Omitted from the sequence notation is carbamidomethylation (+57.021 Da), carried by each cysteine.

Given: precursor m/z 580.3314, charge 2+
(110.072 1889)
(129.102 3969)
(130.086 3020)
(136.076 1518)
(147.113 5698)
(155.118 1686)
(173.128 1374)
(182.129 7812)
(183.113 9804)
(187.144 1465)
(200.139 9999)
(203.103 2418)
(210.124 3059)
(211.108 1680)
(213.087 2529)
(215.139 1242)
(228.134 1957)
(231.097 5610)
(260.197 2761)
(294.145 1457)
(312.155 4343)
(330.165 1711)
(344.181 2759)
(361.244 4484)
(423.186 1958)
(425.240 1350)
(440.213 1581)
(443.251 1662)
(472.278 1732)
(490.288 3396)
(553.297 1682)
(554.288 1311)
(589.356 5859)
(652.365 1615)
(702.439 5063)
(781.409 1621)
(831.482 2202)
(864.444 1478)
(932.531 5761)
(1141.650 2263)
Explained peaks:
| m/z | ion |
|---|---|
| 147.113 | y1 |
| 260.197 | y2 |
| 361.244 | y3 |
| 490.288 | y4 |
| 589.356 | y5 |
| 702.439 | y6 |
| 831.482 | y7 |
| 932.531 | y8 |
| 228.134 | b2 |
| 129.102 | y1-H2O |
| 130.086 | y1-NH3 |
| 472.278 | y4-H2O |
| 210.124 | b2-H2O |
| 211.108 | b2-NH3 |
| 312.155 | b3-NH3 |
| 440.213 | b4-H2O |
| 553.297 | b5-H2O |
| 652.365 | b6-H2O |
| 781.409 | b7-H2O |
| 200.139 | a2 |
| 187.144 | int(TL-CO) |
| 203.103 | int(TE-CO) |
| 213.087 | int(TE-H2O) |
| 215.139 | int(TL) |
| 231.097 | int(TE) |
| 330.165 | int(VTE) |
| 344.181 | int(TEI) |
| 443.251 | int(VTEI) |
Putative peptide: QVTEIVETLK (almost certain)
Modified residues: none
Formula: C51H90N12O18
Precursor mass error: -1.2 ppm
Intensity explained: 73%
Bond coverage: 8 of 9
Residues the ladder does not order: Q1-V2

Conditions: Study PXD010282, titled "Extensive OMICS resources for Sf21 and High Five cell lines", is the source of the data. The study covers Spodoptera frugiperda and Trichoplusia ni. For digestion, trypsin was used. The peak lists were processed by MaxQuant, which moves fragments of known charge to their 1+ m/z.